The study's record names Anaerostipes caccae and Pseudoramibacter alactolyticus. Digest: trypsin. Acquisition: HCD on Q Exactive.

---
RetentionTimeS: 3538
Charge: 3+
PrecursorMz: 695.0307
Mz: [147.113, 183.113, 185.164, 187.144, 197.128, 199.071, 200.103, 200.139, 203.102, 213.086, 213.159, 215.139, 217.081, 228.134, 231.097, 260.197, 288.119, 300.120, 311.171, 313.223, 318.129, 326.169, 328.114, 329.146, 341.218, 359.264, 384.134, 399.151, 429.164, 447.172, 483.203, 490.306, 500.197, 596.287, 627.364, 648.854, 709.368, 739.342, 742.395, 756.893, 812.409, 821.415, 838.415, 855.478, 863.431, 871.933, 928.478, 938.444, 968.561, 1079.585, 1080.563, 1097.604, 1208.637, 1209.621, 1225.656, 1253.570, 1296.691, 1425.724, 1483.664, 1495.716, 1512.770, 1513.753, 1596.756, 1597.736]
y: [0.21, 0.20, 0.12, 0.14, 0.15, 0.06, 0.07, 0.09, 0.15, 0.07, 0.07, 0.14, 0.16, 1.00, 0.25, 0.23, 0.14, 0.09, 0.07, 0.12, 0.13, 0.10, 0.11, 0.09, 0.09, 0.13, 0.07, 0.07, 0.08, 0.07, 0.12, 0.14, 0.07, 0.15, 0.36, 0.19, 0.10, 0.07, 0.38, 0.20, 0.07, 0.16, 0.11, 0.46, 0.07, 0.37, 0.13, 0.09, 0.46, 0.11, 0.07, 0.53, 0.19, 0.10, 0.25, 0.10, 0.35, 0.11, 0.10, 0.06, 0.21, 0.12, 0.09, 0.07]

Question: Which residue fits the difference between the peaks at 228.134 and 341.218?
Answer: The gap is 113.084, which matches leucine or isoleucine (L/I), residue mass 113.084.

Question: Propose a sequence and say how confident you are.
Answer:
- AGVLTESEAQELIDHMVLK 99%

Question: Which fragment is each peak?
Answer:
| m/z | ion |
|---|---|
| 147.113 | y1 |
| 260.197 | y2 |
| 359.264 | y3 |
| 490.306 | y4 |
| 627.364 | y5 |
| 742.395 | y6 |
| 855.478 | y7 |
| 968.561 | y8 |
| 1097.604 | y9 |
| 1225.656 | y10 |
| 1296.691 | y11 |
| 648.854 | y11(2+) |
| 1425.724 | y12 |
| 1512.770 | y13 |
| 756.893 | y13(2+) |
| 821.415 | y14(2+) |
| 871.933 | y15(2+) |
| 928.478 | y16(2+) |
| 228.134 | b3 |
| 341.218 | b4 |
| 1079.585 | y9-H2O |
| 1080.563 | y9-NH3 |
| 1208.637 | y10-NH3 |
| 812.409 | y14-H2O(2+) |
| 863.431 | y15-NH3(2+) |
| 200.139 | a3 |
| 313.223 | a4 |
| 185.164 | internal VL-CO |
| 187.144 | internal LT-CO |
| 197.128 | internal LT-H2O |
| 199.071 | internal ES-H2O |
| 200.103 | internal AQ |
| 203.102 | internal TE-CO |
| 213.086 | internal TE-H2O |
| 213.159 | internal VL |
| 215.139 | internal LT |
| 217.081 | internal ES |
| 231.097 | internal TE |
| 288.119 | internal SEA |
| 300.120 | internal TES-H2O |
| 318.129 | internal TES |
| 329.146 | internal EAQ |
| 384.134 | internal DHM |
| 447.172 | internal TESE |
| 483.203 | internal DHMV |

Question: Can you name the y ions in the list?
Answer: y1, y2, y3, y4, y5, y6, y7, y8, y9, y10, y11, y12, y13, y14, y15 and y16.